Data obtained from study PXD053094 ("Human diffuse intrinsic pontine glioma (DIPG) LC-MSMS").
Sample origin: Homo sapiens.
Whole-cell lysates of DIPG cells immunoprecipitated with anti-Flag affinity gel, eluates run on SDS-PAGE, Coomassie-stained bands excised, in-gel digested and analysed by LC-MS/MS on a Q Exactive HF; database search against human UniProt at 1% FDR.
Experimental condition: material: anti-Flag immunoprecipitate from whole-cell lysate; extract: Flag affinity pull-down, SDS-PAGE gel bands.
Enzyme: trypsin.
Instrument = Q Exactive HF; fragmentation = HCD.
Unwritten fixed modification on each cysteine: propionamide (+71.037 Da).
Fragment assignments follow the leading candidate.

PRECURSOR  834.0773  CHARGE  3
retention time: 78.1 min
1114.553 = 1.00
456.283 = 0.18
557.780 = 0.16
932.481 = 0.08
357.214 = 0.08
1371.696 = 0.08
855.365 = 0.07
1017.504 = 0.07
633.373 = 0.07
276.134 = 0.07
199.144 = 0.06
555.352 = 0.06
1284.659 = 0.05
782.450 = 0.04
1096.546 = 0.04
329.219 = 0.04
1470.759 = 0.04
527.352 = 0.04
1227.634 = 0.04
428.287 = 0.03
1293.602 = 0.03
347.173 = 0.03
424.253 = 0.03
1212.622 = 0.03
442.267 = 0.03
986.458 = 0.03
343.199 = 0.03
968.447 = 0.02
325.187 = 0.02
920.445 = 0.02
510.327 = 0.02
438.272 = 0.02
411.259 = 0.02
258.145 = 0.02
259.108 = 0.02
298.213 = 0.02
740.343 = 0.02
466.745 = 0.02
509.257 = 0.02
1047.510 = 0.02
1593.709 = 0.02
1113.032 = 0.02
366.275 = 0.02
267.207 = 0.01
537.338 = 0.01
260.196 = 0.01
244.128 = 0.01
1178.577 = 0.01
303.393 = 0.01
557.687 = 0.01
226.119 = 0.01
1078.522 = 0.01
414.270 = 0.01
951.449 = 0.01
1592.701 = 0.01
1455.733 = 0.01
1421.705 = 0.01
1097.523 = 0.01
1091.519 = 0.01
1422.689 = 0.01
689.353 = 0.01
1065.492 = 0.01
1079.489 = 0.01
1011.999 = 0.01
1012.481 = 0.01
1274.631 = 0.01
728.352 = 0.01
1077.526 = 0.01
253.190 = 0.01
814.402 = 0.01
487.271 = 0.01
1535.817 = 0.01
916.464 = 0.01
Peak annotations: y5+ 633.373, y8+ +PSD 932.481, y8++ 466.745, y9+ +D 1047.510, y11+ +NL 1274.631, y12+ +F 1421.705, y17++ 1011.999, y18++ +M 1077.526, y19++ +A 1113.032, b2+ +FQ 276.134, b3+ +A 347.173, b9+ 1079.489, b2-NH3+ 259.108
Top candidate: FQAMYTSHLFNLDPSDPNFKK
P(correct): 90%
Modifications: none | Precursor mass error: +8.3 ppm | Explained intensity: 12% | Bond coverage: 8 of 20 | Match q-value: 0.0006 | Protein match: ESF1 homolog (ESF1, Q9H501) | Position in protein: 762-782 | Species: Homo sapiens | Order taken from the database: F1-Q2, Y5-L9, N11-L12, P14-D16, P17-K21